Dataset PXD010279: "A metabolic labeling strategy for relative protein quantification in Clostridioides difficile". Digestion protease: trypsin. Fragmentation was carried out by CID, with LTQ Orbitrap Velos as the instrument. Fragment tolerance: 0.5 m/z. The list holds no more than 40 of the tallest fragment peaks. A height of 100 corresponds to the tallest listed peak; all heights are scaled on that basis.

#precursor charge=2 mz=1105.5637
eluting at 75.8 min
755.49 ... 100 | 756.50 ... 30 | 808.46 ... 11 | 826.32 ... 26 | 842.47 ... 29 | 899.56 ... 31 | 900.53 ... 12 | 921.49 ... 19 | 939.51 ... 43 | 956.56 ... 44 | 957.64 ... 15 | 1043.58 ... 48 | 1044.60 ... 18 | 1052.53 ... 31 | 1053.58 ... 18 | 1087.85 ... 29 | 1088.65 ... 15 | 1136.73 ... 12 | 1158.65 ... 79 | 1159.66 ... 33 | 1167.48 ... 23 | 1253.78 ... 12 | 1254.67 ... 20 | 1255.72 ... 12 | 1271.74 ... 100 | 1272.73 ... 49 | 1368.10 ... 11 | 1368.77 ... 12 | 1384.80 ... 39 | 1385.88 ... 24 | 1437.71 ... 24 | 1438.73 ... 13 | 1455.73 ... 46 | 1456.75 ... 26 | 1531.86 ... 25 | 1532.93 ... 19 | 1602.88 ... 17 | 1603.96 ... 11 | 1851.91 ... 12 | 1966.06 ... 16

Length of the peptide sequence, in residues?
Residues: 21.

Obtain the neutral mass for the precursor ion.
2209.113 Da, obtained as 2 × (m/z − 1.00728).

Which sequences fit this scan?
IDSEYAFILDSGGSPGEIIVK [99%]

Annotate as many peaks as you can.
755.49: y7+
756.50: y7+ iso1
808.46: b7-H2O+
826.32: b7+
842.47: y8+
899.56: y9+
900.53: y9+ iso1
921.49: b8-H2O+
939.51: b8+
956.56: y10+
957.64: y10+ iso1
1043.58: y11+
1044.60: y11+ iso1
1052.53: b9+
1053.58: b9+ iso1
1158.65: y12+
1159.66: y12+ iso1
1167.48: b10+
1253.78: y13-H2O+
1254.67: b11+ or y13-NH3+
1271.74: y13+
1272.73: y13+ iso1
1368.77: b13+
1384.80: y14+
1385.88: y14+ iso1
1437.71: b14-H2O+
1438.73: b14-H2O+ iso1
1455.73: b14+
1456.75: b14+ iso1
1531.86: y15+
1532.93: y15+ iso1
1602.88: y16+
1603.96: y16+ iso1
1851.91: b18+

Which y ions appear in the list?
y7, y8, y9, y10, y11, y12, y13, y14, y15 and y16.

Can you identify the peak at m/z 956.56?
It is y10+ at m/z 956.56: the last 10 residues (GGSPGEIIVK), charge 1+.

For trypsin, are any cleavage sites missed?
No missed cleavages.

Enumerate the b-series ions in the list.
b7, b8, b9, b10, b13, b14 and b18.